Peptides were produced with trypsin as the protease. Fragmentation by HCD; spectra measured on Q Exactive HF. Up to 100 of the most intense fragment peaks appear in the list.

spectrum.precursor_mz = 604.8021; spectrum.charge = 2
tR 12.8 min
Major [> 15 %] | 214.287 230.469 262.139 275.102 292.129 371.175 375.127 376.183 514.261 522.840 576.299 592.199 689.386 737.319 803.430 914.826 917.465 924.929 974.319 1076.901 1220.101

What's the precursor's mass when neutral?
It comes to 1207.590 Da, via (m/z − 1.00728) × 2.

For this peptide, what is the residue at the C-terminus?
The residue is lysine (K).

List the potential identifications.
YQNNIK[Lactyl]NDK
Assignment confidence: fairly confident, 90%
Other possibilities: none in contention

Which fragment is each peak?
[(262.139, "y2"), (275.102, "b2-17"), (292.129, "b2"), (376.183, "y3"), (514.261, "y8-18^2"), (576.299, "y4"), (689.386, "y5"), (803.430, "y6"), (917.465, "y7")]

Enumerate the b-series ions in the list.
b2.

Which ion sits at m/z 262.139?
m/z 262.139 is assigned as y2, that is, the last 2 residues (DK), charge 1+.